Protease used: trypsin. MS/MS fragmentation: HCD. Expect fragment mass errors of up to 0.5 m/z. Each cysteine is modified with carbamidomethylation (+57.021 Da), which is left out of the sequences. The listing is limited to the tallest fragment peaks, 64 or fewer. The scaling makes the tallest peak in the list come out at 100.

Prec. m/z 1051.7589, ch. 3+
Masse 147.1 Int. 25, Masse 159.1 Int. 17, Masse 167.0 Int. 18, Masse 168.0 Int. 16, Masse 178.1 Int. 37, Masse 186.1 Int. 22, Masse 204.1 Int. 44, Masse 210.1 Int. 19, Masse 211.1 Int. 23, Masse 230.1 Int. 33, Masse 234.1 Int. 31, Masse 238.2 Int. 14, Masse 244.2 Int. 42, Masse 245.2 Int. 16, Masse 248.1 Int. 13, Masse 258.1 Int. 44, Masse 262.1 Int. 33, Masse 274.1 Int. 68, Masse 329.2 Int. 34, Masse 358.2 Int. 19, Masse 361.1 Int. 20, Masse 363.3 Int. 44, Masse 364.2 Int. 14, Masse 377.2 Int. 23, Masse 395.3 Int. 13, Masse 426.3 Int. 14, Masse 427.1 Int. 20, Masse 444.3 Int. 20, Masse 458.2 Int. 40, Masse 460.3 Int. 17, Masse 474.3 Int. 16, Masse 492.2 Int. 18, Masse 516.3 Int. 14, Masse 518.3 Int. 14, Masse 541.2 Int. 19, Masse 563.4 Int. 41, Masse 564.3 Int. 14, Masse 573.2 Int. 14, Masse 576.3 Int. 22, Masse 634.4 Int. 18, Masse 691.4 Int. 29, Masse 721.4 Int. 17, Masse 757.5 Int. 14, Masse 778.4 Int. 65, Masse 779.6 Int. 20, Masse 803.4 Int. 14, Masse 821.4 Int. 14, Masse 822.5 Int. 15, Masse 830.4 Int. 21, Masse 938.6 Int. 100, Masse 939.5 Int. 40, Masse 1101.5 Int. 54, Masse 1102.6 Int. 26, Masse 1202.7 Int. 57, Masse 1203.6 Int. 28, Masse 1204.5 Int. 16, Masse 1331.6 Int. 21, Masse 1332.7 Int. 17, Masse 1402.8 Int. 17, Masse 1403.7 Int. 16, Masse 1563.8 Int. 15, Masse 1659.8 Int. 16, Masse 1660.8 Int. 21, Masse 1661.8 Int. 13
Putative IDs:
  NFDAGWCSIGASNNPCAETYCGSAAESEK: 0.99
PTMs: only the fixed ones
Formula: C129H189N37O50S3
Calculated monoisotopic mass: 3152.2546 Da
Bond coverage: 17 of 28
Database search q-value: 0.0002
Neutral mass: 3152.255 Da
Marked peaks:
| m/z | ion |
|---|---|
| 147.1 | y1 |
| 363.3 | y3 |
| 492.2 | y4 |
| 563.4 | y5 |
| 634.4 | y6 |
| 721.4 | y7 |
| 778.4 | y8 |
| 938.6 | y9 |
| 1101.5 | y10 |
| 1202.7 | y11 |
| 1331.6 | y12 |
| 1402.8 | y13 |
| 1659.8 | y15 |
| 830.4 | y15++ |
| 262.1 | b2 |
| 377.2 | b3 |
| 691.4 | b6 |
| 426.3 | b7++ |
| 474.3 | y4-H2O |
| 821.4 | y15-H2O++ |
| 244.2 | b2-H2O |
| 234.1 | a2 |
| 159.1 | W immonium |
| 364.2 | y3 M+1 |
| 564.3 | y5 M+1 |
| 779.6 | y8 M+1 |
| 939.5 | y9 M+1 |
| 1102.6 | y10 M+1 |
| 1203.6 | y11 M+1 |
| 1332.7 | y12 M+1 |
| 1403.7 | y13 M+1 |